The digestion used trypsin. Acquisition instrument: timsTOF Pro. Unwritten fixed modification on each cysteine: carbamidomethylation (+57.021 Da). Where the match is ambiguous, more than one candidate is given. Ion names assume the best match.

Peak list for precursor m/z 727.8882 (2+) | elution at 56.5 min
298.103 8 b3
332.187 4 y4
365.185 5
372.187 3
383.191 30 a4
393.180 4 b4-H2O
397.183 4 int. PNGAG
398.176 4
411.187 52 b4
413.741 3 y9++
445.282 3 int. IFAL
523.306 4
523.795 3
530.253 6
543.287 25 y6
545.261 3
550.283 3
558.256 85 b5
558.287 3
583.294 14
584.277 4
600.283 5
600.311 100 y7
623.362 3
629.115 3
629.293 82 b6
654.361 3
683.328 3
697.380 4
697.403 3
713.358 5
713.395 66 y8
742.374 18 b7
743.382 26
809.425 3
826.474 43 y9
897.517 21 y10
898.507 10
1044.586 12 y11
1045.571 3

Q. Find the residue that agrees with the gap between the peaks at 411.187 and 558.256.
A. They sit 147.069 apart, and that matches phenylalanine (F) (residue mass 147.068).

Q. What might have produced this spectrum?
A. [-17.0265]-QGEIFALLGPNGAGK
Confidence: confident

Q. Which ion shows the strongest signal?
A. m/z 600.311 is due to y7, that is, the last 7 residues (GPNGAGK), charge 1+.

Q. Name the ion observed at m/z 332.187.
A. Identity of m/z 332.187: y4 - the last 4 residues (GAGK), charge 1+.

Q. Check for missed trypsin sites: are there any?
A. Zero.

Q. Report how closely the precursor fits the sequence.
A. m/z calculated: 727.8855. Resulting error: +3.7 ppm.